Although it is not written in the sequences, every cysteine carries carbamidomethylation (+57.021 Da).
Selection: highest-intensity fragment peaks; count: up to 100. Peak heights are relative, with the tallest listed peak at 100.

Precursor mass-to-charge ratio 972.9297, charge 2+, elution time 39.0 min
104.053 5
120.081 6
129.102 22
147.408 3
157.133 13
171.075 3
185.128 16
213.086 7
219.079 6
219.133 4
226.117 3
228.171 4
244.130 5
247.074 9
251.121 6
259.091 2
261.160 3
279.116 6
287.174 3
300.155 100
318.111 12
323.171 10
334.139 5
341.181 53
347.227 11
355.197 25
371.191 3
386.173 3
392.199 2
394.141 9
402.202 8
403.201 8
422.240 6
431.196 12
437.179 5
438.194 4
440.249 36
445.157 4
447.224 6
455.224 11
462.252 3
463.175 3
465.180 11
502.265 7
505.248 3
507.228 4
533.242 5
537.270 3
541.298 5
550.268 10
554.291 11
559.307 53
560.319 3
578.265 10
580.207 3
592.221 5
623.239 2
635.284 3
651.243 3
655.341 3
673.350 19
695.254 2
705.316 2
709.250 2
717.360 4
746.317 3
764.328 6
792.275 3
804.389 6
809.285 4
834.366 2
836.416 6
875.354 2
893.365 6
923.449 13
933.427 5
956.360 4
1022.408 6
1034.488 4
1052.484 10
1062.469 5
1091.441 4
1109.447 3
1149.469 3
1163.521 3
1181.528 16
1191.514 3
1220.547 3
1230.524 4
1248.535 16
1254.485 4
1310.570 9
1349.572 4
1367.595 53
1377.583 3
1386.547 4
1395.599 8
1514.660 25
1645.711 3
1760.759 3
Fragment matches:
219.133	y2
347.227	y3
462.252	y4
559.307	y5
673.350	y6
836.416	y7
923.449	y8
1052.484	y9
1181.528	y10
1310.570	y11
1367.595	y12
1514.660	y13
1645.711	y14
185.128	b2
300.155	b3
431.196	b4
578.265	b5
635.284	b6
764.328	b7
893.365	b8
1022.408	b9
1109.447	b10
1386.547	b12
541.298	y5-H2O
655.341	y6-H2O
1034.488	y9-H2O
1163.521	y10-H2O
1349.572	y12-H2O
746.317	b7-H2O
875.354	b8-H2O
1091.441	b10-H2O
1254.485	b11-H2O
157.133	a2
403.201	a4
550.268	a5
213.086	internal PD
219.079	internal DM-CO
228.171	internal KV
244.130	internal DK
247.074	internal DM
251.121	internal MF-CO
259.091	internal EE
279.116	internal MF
318.111	internal ADM
334.139	internal FGE
341.181	internal PDK
394.141	internal DMF
440.249	internal PDKV
445.157	internal GEEE
455.224	internal NPDK
465.180	internal ADMF
104.053	M immonium
120.081	F immonium
Top candidate: LADMFGEEESYNPDKVT (confident, 99%)
Modifications: none | Molecular formula: C84H125N19O32S | Calculated monoisotopic mass: 1943.8459 Da | Bond coverage: 14 of 16 | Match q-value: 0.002

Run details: Sample conditions: run type: standard; material: synthetic tryptic peptide pool. Instrument = Orbitrap Fusion ETD; fragmentation = HCD. Sample: chemically synthesised peptides.